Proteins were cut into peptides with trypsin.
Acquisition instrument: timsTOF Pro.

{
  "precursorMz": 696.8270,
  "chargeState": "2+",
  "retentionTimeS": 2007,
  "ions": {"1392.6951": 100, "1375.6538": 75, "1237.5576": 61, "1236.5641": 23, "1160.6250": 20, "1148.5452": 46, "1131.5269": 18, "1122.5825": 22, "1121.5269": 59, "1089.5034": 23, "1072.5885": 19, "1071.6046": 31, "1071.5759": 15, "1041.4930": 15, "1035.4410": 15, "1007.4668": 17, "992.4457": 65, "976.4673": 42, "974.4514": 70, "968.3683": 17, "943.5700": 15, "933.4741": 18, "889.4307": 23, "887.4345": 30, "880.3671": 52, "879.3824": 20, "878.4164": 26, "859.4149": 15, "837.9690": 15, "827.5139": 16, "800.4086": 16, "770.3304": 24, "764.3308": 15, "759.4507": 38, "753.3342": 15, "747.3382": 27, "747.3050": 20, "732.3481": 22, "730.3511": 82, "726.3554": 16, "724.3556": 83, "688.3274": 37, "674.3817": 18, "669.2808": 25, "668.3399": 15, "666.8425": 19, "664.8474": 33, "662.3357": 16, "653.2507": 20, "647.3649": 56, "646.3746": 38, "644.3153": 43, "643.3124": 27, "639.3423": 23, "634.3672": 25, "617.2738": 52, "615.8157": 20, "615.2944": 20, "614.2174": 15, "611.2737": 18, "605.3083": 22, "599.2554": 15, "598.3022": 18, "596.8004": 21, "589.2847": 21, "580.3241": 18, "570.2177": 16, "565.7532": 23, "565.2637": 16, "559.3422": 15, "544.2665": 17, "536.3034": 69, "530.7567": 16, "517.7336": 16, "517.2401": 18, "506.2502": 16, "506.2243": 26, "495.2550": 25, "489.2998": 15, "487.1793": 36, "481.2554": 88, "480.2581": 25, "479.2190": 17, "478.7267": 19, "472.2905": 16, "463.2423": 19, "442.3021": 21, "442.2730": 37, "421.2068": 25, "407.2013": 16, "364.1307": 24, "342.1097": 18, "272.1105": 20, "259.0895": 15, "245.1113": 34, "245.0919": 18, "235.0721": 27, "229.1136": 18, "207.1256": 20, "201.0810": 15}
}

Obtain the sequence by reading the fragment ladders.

The 2+ precursor ion, m/z 696.8270, has neutral mass 1391.639 Da.

y-ion ladder, read starting at the C-terminus, from H2O plus a proton (19.018):
y2 245.1113: +226.0935 = a gap (could be E + P, in either order)
y4 495.2550: +250.1437 = a gap (could be H + L/I, in either order)
y6 724.3556: +229.1006 = a gap (could be Q + T, in either order)
y7 887.4345: +163.0789 = Y
y8 974.4514: +87.0169 = S
y9 1121.5269: +147.0755 = F
y10 1236.5641: +115.0372 = D
Subtracting the last y ion from MH+: 156.08 = a gap (could be R, or G + V, in either order)

In the b series, reading runs from the N-terminus and begins at a proton (1.007):
b? 506.2243: +505.2170 = unidentified residues
b? 669.2808: +163.0565 = Y
b? 770.3304: +101.0496 = T
b? 1035.4410: +265.1106 = a gap (could be H + Q, in either order)
From: last b ion; to: whole peptide (MH+ - H2O); difference: 339.20 = unidentified residues

From b 770.3304, y 495.2550 and the neutral mass: 128.07 = Q
From b 1035.4410, y 495.2550 and the neutral mass: 137.04 = H
From b 1035.4410, y 245.1113 and the neutral mass: 113.10 = L/I

These steps get as far as {156.08}DFSYTQHL{226.0935}, leaving the gaps open. L is written for L/I.

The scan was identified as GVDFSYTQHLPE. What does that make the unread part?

156.08 = GV (calculated 156.090)
226.0935 = PE (calculated 226.095)
Whole peptide: calculated 1391.636 Da, measured 1391.639.

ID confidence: 99%
Ion assignments: y6 (724.3556), y8 (974.4514), y9 (1121.5269), b8-H2O (880.3671), b10 (1148.5452), y2 (245.1113), y7 (887.4345), b5 (506.2243), y4 (495.2550), internal TQHL (480.2581), b6 (669.2808), b7 (770.3304), y10 (1236.5641), y5-H2O (605.3083), y8-H2O++ (478.7267), b10-NH3 (1131.5269), y8-NH3++ (479.2190), b9 (1035.4410)